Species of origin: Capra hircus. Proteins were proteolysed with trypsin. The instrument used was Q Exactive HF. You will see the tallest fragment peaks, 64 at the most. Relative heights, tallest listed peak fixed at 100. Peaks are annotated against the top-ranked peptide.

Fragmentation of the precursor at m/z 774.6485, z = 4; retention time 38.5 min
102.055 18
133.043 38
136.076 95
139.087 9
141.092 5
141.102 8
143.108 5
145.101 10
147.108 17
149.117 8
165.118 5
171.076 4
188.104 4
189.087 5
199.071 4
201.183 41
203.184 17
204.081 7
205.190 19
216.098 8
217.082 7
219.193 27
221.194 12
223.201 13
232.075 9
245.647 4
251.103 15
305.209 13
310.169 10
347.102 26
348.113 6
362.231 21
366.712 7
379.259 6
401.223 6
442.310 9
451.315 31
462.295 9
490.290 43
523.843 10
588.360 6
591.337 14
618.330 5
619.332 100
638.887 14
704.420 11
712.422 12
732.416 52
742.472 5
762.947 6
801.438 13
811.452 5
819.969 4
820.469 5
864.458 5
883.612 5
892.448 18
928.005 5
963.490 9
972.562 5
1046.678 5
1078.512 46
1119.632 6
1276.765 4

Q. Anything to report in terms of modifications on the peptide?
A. Yes; an iTRAQ 8-plex tag on the N-terminus, carbamidomethylation on C5, an iTRAQ 8-plex tag on K17 and an iTRAQ 8-plex tag on K18.

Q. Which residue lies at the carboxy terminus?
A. Lysine, K.

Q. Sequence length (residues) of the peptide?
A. Peptide length = 18 residues.

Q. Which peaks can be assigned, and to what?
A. y1 at 451.315; y2 at 883.612; y2++ at 442.310; y3 at 1046.678; y3++ at 523.843; y4++ at 588.360; y5 at 1276.765; y5++ at 638.887; y6++ at 712.422; y7++ at 762.947; y8++ at 819.969; y10++ at 928.005; b1 at 362.231; b2 at 490.290; b3 at 619.332; b4 at 732.416; b5 at 892.448; b6 at 963.490; b7 at 1078.512; y8-NH3++ at 811.452; a2 at 462.295; a3 at 591.337; a4 at 704.420; NT-CO internal at 188.104; SE-CO internal at 189.087; SE-H2O internal at 199.071; C[+57.0215]A-CO internal at 204.081; NT internal at 216.098; SE internal at 217.082; C[+57.0215]A internal at 232.075; YS internal at 251.103; C[+57.0215]AD internal at 347.102; imm E at 102.055; imm C(cam) at 133.043; imm Y at 136.076; intact tag at 305.209; y8++ iso1 at 820.469

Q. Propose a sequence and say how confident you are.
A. [+304.2054]-GQELC[+57.0215]ADYSENTFTEYK[+304.2054]K[+304.2054]
Assignment confidence: 99%

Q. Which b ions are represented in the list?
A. b1, b2, b3, b4, b5, b6 and b7.

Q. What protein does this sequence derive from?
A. Vitamin D-binding protein (GC, Q3MHN5, Bos taurus), residues 402 to 419 (not unique: other genes encoding it, 1).

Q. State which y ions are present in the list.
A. y1, y2, y3, y4, y5, y6, y7, y8 and y10.